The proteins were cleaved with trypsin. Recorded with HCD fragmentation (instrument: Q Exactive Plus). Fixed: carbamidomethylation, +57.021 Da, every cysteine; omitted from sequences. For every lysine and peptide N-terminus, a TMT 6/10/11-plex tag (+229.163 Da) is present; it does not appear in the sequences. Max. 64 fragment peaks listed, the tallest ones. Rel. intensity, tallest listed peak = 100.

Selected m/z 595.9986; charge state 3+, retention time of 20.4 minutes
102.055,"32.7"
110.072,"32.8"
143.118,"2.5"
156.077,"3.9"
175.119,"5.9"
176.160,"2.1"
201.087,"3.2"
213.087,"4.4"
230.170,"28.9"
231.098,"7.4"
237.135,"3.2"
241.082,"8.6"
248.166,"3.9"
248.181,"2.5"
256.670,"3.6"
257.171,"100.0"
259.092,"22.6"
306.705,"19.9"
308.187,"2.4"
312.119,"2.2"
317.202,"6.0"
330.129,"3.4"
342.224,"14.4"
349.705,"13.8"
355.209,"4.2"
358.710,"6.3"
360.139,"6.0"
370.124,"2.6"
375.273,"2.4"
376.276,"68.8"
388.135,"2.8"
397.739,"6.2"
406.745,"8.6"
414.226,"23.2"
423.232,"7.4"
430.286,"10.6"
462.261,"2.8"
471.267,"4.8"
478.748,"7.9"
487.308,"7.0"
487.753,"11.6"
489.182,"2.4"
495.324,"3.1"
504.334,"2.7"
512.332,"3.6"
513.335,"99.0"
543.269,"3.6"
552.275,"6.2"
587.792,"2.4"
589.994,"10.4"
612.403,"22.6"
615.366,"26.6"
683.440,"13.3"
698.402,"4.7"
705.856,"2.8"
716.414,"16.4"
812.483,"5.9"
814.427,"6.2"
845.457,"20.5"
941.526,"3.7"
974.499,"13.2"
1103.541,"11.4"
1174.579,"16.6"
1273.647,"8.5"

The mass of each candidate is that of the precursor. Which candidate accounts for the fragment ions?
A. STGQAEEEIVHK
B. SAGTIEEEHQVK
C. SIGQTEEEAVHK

Choice C (SIGQTEEEAVHK). Matched b and y ion counts: 9 for A, 3 for B and 22 for C.

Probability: 0.99
Peaks accounted for:
ion	m/z
y2^2	257.171
y2	513.335
y1	376.276
imm. H	110.072
imm. E	102.055
whole tag	230.170
b4	615.366
int EE	259.092
y3	612.403
b6	845.457
y3^2	306.705
b9	1174.579
b5	716.414
y4^2	342.224
y4	683.440
b7	974.499
b8	1103.541
b2	430.286
parent-18^3	589.994
int EE-18	241.082
y5^2	406.745
b10	1273.647
int TE	231.098
b3	487.308
y5-18^2	397.739
int TEE	360.139
b1	317.202
y5	812.483
y6^2	471.267
b5-18	698.402
int TE-18	213.087
y6	941.526
int EEA	330.129
int VH	237.135
int EA	201.087
y2-18	495.324
b11^2	705.856
int EEE	388.135
y6-18^2	462.261
int EEE-18	370.124
int TEEE	489.182
int EEA-18	312.119